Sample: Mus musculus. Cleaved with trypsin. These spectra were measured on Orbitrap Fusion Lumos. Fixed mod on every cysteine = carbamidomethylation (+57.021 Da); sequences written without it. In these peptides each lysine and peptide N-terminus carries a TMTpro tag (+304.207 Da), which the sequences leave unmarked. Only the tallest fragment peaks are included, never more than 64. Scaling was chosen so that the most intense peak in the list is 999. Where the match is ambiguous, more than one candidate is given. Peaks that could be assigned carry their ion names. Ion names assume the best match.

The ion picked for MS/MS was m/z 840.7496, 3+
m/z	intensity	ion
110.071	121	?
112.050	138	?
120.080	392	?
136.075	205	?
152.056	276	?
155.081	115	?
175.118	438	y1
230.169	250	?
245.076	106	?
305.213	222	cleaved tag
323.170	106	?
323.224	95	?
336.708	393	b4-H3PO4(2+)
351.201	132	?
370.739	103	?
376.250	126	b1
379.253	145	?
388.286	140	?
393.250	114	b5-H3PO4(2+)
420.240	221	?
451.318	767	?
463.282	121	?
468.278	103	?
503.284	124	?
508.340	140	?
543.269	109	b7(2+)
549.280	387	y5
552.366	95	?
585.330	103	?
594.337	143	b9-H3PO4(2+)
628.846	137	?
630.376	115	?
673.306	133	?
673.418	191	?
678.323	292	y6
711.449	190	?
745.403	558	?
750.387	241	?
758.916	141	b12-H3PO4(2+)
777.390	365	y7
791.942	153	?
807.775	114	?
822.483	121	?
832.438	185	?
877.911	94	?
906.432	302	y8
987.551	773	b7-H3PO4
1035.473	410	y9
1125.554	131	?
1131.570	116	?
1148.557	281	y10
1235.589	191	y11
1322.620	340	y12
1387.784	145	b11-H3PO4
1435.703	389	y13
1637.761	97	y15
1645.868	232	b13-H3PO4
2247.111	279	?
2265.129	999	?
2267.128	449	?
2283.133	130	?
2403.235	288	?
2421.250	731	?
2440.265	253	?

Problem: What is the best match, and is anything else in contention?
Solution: ARAS(ph)LSDLSSLEEVEGMSVR [secure, 99%]

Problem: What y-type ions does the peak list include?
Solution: y1, y5, y6, y7, y8, y9, y10, y11, y12, y13 and y15.

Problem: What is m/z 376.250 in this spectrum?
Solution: The ion b1 gives the peak at m/z 376.250; it corresponds to the first residue (A), charge 1+.

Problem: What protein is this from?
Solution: E3 ubiquitin-protein ligase RNF34 (Rnf34, Q99KR6), residues 255 to 274.

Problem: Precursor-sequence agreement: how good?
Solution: Since the calculated m/z is 840.7494, the error works out to +0.3 ppm.